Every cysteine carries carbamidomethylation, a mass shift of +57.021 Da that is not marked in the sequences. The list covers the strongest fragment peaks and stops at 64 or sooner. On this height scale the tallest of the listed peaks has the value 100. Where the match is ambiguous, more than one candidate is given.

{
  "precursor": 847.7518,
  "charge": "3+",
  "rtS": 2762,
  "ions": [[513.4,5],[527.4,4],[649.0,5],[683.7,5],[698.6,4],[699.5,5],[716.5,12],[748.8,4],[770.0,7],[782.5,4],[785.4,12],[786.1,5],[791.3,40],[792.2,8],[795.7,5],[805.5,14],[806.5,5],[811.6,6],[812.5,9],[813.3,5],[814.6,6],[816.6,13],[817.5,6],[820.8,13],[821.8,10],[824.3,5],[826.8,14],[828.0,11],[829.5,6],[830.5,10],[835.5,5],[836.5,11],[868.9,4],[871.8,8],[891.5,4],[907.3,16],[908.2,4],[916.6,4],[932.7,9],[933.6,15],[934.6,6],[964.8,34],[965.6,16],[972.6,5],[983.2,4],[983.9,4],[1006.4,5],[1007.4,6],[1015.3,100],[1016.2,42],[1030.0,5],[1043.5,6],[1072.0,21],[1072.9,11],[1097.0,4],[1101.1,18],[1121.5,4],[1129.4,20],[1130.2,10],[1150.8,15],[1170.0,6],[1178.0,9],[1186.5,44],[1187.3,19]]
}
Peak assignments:
527.4	y5
805.5	y7 +YD
933.6	y8 +Q
649.0	y11++ +HLL
814.6	y14++ +M(+15.99)LA
907.3	y16++ +AN
964.8	y17++ +D
1015.3	y18++ +T
1072.0	y19++ +L
1129.4	y20++ +D
1186.5	y21++ +N
791.3	y21+++
513.4	b5
1101.1	b20++
782.5	b8-H2O
806.5	y7 M+1
934.6	y8 M+1
Sequences that fit:
#1 AVNDLTDANM(+15.99)LAHLLQYDSVHGK	98%
PTMs: oxidation on M10 | Chemical formula: C109H173N31O37S | Cleavages seen: 12 of 22 | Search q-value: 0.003 | Protein: Glyceraldehyde-3-phosphate dehydrogenase 1 (gapA, P09124) | Protein's organism: Bacillus subtilis | Precursor neutral mass: 2540.234 Da

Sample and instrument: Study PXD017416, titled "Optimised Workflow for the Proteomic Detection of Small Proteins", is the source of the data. Organism: Bacillus subtilis subsp. subtilis str. 168. Conditions of this sample: strain: 168 trp+; material: cells (intracellular proteins); extract: Lys-C digest; method: LTQ Orbitrap Elite, CID. Fragmentation | CID. Fragment m/z values are accurate only to about 0.5.